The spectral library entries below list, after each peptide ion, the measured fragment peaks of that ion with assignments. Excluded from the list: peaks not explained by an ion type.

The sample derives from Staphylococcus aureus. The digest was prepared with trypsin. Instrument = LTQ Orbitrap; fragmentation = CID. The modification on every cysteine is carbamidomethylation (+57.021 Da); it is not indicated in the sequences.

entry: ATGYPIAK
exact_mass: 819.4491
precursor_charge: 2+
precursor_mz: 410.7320
peak_list:
  145.097: 4  # a2+
  173.092: 13  # b2+
  212.104: 1  # b3-H2O+
  365.183: 2  # a4+
  375.214: 7  # y7++
  393.178: 3  # b4+
  401.727: 100  # parent-H2O++
  428.287: 6  # y4+
  591.352: 2  # y5+
  648.372: 66  # y6+
  674.350: 1  # b7+
  749.419: 1  # y7+
Probability: 99%